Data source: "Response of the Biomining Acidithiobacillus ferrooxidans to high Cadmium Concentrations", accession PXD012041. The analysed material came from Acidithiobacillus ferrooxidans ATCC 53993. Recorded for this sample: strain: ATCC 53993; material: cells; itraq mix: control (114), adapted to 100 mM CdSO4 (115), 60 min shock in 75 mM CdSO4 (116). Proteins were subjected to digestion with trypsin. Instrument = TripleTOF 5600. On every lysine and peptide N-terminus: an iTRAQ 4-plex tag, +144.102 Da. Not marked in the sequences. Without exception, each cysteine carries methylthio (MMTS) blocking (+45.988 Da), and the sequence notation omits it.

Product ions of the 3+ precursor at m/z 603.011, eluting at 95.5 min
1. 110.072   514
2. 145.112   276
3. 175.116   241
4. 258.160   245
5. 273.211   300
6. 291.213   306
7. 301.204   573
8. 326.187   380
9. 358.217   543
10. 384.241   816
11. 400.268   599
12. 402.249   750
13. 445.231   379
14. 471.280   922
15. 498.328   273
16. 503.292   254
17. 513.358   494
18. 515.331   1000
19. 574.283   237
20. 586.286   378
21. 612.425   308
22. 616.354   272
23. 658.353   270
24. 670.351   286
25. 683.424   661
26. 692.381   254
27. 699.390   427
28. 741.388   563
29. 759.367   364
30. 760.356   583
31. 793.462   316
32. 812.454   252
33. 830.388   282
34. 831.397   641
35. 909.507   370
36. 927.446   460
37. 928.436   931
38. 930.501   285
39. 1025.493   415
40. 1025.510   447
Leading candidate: LAALVHQHTGVTFIR 90%
Mods: only the fixed ones
Formula: C80[13C]3H135N24[15N]O20
Theoretical neutral mass: 1806.0386 Da
Share of listed intensity explained: 17%
Cleavages seen: 6 of 14
Protein: Alpha-1,4 glucan phosphorylase (DN052_05635, A0A2W1KJH2)
Residues: 539-553
Measured neutral mass: 1806.011 Da
Peak assignments:
1. 110.072   514 "imm(H)"
2. 145.112   276 "intact tag"
3. 175.116   241 "y1"
4. 258.160   245 "n/a"
5. 273.211   300 "n/a"
6. 291.213   306 "n/a"
7. 301.204   573 "n/a"
8. 326.187   380 "n/a"
9. 358.217   543 "n/a"
10. 384.241   816 "n/a"
11. 400.268   599 "b3"
12. 402.249   750 "n/a"
13. 445.231   379 "n/a"
14. 471.280   922 "n/a"
15. 498.328   273 "n/a"
16. 503.292   254 "n/a"
17. 513.358   494 "b4"
18. 515.331   1000 "n/a"
19. 574.283   237 "n/a"
20. 586.286   378 "n/a"
21. 612.425   308 "b5"
22. 616.354   272 "n/a"
23. 658.353   270 "n/a"
24. 670.351   286 "n/a"
25. 683.424   661 "n/a"
26. 692.381   254 "n/a"
27. 699.390   427 "n/a"
28. 741.388   563 "n/a"
29. 759.367   364 "n/a"
30. 760.356   583 "n/a"
31. 793.462   316 "y7"
32. 812.454   252 "n/a"
33. 830.388   282 "n/a"
34. 831.397   641 "n/a"
35. 909.507   370 "n/a"
36. 927.446   460 "n/a"
37. 928.436   931 "n/a"
38. 930.501   285 "y8"
39. 1025.493   415 "n/a"
40. 1025.510   447 "n/a"
Further peaks fit a co-eluting peptide: GVTLPAVPPAGGAGMGPGR/3 at m/z 602.67, with 402.249 -> b3; 515.331 -> b4; 574.283 -> y6; 683.424 -> b6; 927.446 -> y11